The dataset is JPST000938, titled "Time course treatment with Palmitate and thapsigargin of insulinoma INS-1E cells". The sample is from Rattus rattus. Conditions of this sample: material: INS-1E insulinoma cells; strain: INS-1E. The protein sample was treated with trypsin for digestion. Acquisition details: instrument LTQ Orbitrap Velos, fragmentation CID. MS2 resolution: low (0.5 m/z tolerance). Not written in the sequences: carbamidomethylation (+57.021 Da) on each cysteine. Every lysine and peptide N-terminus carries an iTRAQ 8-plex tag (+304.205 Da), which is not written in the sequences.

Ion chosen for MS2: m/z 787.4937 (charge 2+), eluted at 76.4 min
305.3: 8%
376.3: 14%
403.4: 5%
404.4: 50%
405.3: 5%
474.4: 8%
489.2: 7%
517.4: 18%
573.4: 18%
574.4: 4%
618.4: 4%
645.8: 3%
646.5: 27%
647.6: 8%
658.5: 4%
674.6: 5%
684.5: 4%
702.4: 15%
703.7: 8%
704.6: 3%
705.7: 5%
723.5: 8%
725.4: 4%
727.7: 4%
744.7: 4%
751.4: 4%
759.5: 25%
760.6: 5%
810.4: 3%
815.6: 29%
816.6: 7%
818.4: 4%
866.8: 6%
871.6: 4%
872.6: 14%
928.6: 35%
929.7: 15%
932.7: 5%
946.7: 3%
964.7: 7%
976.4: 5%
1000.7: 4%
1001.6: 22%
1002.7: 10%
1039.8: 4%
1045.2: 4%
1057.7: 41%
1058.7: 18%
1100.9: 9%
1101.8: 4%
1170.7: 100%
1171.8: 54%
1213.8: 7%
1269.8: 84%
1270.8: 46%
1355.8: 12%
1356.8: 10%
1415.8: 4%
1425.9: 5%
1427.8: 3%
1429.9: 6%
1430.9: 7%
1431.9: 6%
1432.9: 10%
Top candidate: VLEILEVLVSR (near certain, 99%)
Explained intensity: 65%; Bonds covered: 8 of 10; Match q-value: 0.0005; Order not shown by the fragments: V9-R11
Peak annotations: 474.4 -> y4, 573.4 -> y5, 702.4 -> y6, 815.6 -> y7, 928.6 -> y8, 1057.7 -> y9, 1170.7 -> y10, 404.4 -> b1, 517.4 -> b2, 646.5 -> b3, 759.5 -> b4, 872.6 -> b5, 1001.6 -> b6, 1100.9 -> b7, 1213.8 -> b8, 684.5 -> y6-H2O, 1039.8 -> y9-H2O, 376.3 -> a1, 618.4 -> a3, 405.3 -> b1 M+1, 574.4 -> y5 M+1, 647.6 -> b3 M+1, 760.6 -> b4 M+1, 816.6 -> y7 M+1, 929.7 -> y8 M+1, 1002.7 -> b6 M+1, 1058.7 -> y9 M+1, 1101.8 -> b7 M+1, 1171.8 -> y10 M+1